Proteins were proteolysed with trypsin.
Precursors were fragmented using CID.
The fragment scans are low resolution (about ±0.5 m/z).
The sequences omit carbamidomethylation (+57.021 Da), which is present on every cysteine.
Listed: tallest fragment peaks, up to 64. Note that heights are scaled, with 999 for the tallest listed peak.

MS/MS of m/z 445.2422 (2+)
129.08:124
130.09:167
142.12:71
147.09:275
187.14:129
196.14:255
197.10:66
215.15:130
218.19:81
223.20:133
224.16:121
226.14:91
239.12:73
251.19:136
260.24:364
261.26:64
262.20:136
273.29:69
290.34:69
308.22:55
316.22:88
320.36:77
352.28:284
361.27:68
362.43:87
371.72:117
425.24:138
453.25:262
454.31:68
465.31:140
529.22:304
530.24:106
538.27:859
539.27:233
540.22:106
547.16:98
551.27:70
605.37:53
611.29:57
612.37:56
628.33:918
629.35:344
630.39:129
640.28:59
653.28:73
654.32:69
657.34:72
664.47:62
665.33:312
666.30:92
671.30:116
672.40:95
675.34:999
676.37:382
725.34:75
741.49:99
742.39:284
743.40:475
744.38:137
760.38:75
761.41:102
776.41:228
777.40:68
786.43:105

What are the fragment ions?
y1 = 147.09; y2 = 262.20; y3 = 425.24; y4 = 538.27; y5 = 675.34; y6 = 776.41; b2 = 215.15; b3 = 352.28; b4 = 465.31; b5 = 628.33; b6 = 743.40; y1-H2O = 129.08; y1-NH3 = 130.09; y5-H2O = 657.34; b5-NH3 = 611.29; b6-H2O = 725.34; a2 = 187.14; y4 iso1 = 539.27; b5 iso1 = 629.35; y5 iso1 = 676.37; b6 iso1 = 744.38; y6 iso1 = 777.40

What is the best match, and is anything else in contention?
LTHIYDK - very high

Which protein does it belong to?
Uncharacterized protein rhs family (rhs family, Q68VD7, Bdellovibrio bacteriovorus), residues 195 to 201 (shared; other genes: 5).

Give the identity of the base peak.
Peak m/z 675.34 -> y5: the last 5 residues (HIYDK), charge 1+.